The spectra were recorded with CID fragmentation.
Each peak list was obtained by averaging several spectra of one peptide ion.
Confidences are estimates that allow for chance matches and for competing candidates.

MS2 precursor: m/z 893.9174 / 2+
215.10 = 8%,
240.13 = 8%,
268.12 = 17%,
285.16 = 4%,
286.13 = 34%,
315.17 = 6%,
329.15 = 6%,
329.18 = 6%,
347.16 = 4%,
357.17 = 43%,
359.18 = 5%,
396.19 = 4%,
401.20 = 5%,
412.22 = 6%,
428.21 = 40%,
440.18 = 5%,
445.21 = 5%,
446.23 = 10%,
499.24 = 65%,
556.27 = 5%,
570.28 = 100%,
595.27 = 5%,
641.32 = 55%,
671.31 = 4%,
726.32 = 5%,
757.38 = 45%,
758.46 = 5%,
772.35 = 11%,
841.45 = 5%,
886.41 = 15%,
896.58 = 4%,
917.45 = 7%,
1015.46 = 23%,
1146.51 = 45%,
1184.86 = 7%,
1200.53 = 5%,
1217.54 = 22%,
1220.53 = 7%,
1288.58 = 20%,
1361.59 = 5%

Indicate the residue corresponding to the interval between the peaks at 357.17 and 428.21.
Measured gap 71.04 versus residue mass 71.04: a match to alanine (A).

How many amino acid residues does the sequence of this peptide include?
18 amino acid residues.

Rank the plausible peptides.
- (ac)-ATAAAAAAMEEPDVVN(deam)GR (0.99)

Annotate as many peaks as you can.
215.10,b_2
268.12,b_3-H2O
286.13,b_3
315.17,TAAA internal
329.15,y_3-H2O
329.18,a_4
347.16,y_3
357.17,b_4
428.21,b_5
446.23,y_4
499.24,b_6
570.28,b_7
641.32,b_8
671.31,y_13-H2O^2
757.38,y_7
772.35,b_9
886.41,y_8
1015.46,y_9
1146.51,y_10
1217.54,y_11
1288.58,y_12